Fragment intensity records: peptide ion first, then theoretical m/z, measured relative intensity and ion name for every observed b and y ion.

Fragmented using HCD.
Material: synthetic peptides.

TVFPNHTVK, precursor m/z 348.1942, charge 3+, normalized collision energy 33
147.113 , 849 [y(1)]
201.123 , 410 [b(2)]
246.181 , 140 [y(2)]
299.669 , 80 [y(5)²⁺]
347.229 , 370 [y(3)]
348.192 , 999 [b(3)]
421.730 , 70 [y(7)²⁺]
484.288 , 549 [y(4)]
598.331 , 699 [y(5)]
695.383 , 829 [y(6)]

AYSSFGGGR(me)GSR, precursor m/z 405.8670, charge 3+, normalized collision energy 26
235.108 , 60 [b(2)]
330.680 , 50 [y(7)²⁺]
404.215 , 100 [y(8)²⁺]
447.731 , 160 [y(9)²⁺]
491.247 , 999 [y(10)²⁺]
572.778 , 110 [y(11)²⁺]

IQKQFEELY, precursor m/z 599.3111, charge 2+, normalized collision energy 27
182.081 , 999 [y(1)]
242.150 , 480 [b(2)]
295.165 , 639 [y(2)]
370.245 , 50 [b(3)]
387.711 , 60 [b(6)²⁺]
424.208 , 50 [y(3)]
452.232 , 440 [b(7)²⁺]
498.303 , 140 [b(4)]
508.774 , 240 [b(8)²⁺]
542.769 , 40 [y(8)²⁺]
553.250 , 40 [y(4)]
645.372 , 100 [b(5)]
774.414 , 180 [b(6)]
828.377 , 50 [y(6)]
903.457 , 869 [b(7)]
956.472 , 829 [y(7)]
1016.541 , 280 [b(8)]
1084.531 , 210 [y(8)]

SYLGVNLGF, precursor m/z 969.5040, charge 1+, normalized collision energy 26
166.086 , 20 [y(1)]
223.108 , 50 [y(2)]
251.103 , 120 [b(2)]
336.192 , 80 [y(3)]
364.187 , 120 [b(3)]
421.208 , 390 [b(4)]
450.235 , 330 [y(4)]
520.277 , 370 [b(5)]
549.303 , 80 [y(5)]
606.325 , 180 [y(6)]
634.320 , 370 [b(6)]
719.409 , 529 [y(7)]
747.404 , 999 [b(7)]
804.425 , 140 [b(8)]
882.472 , 10 [y(8)]

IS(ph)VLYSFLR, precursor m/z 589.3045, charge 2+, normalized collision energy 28
175.119 , 70 [y(1)]
281.090 , 140 [b(2)]
288.203 , 40 [y(2)]
343.187 , 10 [y(5)²⁺]
380.158 , 80 [b(3)]
399.729 , 50 [y(6)²⁺]
435.271 , 80 [y(3)]
493.242 , 50 [b(4)]
522.303 , 500 [y(4)]
685.367 , 999 [y(5)]
798.451 , 699 [y(6)]
897.519 , 280 [y(7)]
1064.518 , 170 [y(8)]